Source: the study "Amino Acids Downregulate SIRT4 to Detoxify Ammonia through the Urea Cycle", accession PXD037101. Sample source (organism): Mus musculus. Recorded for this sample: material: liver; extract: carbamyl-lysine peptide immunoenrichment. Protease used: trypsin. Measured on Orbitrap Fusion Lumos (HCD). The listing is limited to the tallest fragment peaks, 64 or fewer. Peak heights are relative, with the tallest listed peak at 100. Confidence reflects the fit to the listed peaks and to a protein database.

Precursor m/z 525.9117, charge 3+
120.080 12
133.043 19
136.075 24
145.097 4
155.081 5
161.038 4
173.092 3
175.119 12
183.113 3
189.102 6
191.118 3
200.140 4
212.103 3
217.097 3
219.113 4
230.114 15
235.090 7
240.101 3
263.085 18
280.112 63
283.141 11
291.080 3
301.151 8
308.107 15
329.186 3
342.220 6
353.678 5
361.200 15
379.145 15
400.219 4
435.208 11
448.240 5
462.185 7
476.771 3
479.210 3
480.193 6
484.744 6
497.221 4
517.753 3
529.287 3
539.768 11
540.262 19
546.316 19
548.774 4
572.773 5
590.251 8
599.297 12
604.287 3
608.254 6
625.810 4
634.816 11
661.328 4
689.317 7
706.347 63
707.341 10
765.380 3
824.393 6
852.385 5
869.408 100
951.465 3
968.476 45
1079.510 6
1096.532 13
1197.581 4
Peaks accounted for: 175.119: y1 +R, 361.200: y2 +W, 546.316: y3 +K(+57.02), 706.347: y4 +C(+57.02), 353.678: y4²⁺, 869.408: y5 +Y, 435.208: y5²⁺, 968.476: y6 +V, 484.744: y6²⁺, 1096.532: y7 +Q, 548.774: y7²⁺, 1197.581: y8 +T, 599.297: y8²⁺, 634.816: y9²⁺ +A, 308.107: b2 +C(+57.02)F, 379.145: b3 +A, 480.193: b4 +T, 608.254: b5 +Q, 529.287: y3-NH3, 1079.510: y7-NH3, 540.262: y7-NH3²⁺, 625.810: y9-H2O²⁺, 462.185: b4-H2O, 133.043: a1, 280.112: a2, 145.097: internal AT-CO, 155.081: internal AT-H2O, 173.092: internal AT, 191.118: internal FA-CO, 212.103: internal TQ-H2O, 219.113: internal FA, 230.114: internal TQ, 283.141: internal ATQ-H2O, 301.151: internal ATQ, 329.186: internal TQV, 400.219: internal ATQV, 120.080: immonium F, 136.075: immonium Y
Best match: C(+57.02)FATQVYC(+57.02)K(+57.02)WR (confidence 90%)
PTMs: carbamidomethylation on C1, carbamidomethylation on C8 and carbamidomethylation on K9; Molecular formula: C70H102N20O18S2; Theoretical neutral mass: 1574.7122 Da; Error: +0.7 ppm; Share of listed intensity explained: 81%; Bonds covered: 9 of 10; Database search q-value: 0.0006; Protein: Uricase (Uox, P25688); Measured neutral mass: 1574.713 Da